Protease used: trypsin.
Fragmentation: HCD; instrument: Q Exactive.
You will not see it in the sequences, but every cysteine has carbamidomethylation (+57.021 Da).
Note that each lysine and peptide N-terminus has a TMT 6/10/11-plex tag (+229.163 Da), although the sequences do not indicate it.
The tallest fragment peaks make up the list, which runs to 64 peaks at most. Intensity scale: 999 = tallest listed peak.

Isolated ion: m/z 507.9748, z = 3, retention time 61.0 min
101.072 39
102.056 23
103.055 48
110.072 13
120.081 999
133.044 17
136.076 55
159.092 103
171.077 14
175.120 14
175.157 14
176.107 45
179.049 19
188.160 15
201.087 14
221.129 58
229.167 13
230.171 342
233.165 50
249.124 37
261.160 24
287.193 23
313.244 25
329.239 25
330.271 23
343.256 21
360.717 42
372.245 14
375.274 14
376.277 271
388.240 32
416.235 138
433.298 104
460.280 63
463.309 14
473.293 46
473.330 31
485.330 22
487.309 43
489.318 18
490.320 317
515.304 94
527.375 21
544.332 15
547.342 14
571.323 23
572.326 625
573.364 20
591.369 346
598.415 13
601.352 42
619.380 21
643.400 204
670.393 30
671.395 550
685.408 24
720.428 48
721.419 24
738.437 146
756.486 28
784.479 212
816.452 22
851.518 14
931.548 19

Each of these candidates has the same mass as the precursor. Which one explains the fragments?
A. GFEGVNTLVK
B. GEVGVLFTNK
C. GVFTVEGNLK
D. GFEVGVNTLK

Candidate B. Count the b and y ions that match: 2 for A, 12 for B, 2 for C and 2 for D.

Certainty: 99%
Labelled peaks: imm E (102.056) | imm F (120.081) | int. FT-CO (221.129) | cleaved tag (230.171) | int. LF-CO (233.165) | int. FT (249.124) | int. LF (261.160) | b1 (287.193) | y4-H2O++ (360.717) | y1 (376.277) | a2 (388.240) | b2 (416.235) | y2-NH3 (473.293) | a3 (487.309) | y2 (490.320) | b3 (515.304) | a4 (544.332) | b4 (572.326) | y3 (591.369) | a5 (643.400) | b5 (671.395) | y4-H2O (720.428) | y4 (738.437) | a6 (756.486) | b6 (784.479) | y5 (851.518) | b7 (931.548)